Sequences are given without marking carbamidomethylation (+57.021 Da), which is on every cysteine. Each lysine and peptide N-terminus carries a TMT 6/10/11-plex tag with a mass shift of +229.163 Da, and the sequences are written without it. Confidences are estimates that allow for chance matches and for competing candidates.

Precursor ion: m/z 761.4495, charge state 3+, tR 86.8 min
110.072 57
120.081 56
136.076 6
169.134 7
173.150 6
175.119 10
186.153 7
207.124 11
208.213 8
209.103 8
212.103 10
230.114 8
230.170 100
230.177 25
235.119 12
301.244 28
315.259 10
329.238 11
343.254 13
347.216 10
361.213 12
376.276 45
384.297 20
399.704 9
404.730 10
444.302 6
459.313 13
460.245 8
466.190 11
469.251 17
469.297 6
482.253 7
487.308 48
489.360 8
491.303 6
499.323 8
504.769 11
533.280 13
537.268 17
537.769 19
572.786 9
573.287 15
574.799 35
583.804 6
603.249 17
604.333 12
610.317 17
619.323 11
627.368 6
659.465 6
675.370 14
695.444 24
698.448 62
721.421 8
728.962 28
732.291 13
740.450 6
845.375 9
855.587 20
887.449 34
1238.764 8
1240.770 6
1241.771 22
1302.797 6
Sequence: LTCAPDPSTVRPVAVLK
P(correct): 0.99
Chemical formula: C96[13C]8H178N24[15N]2O28S
Monoisotopic mass: 2281.3234 Da
Mass error: +1.4 ppm
Cleavages seen: 9 of 16
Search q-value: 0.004
Protein's organism: Homo sapiens
Order not shown by the fragments: P5-D6, P7-R11, P12-V13, A14-V15
Explained peaks: 376.276 (y(1) +K), 489.360 (y(2) +L), 659.465 (y(4) +AV), 855.587 (y(6) +PV), 698.448 (y(11)++), 343.254 (b(1) +L), 444.302 (b(2) +T), 604.333 (b(3) +C), 675.370 (b(4) +A), 887.449 (b(6) +PD), 315.259 (a(1)), 230.170 (intact tag)

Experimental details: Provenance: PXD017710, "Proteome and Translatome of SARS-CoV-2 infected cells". The biological material was derived from Homo sapiens. Recorded for this sample: run type: fraction series; material: cells; fraction: 7. Protease: trypsin. Acquisition: HCD on Q Exactive HF.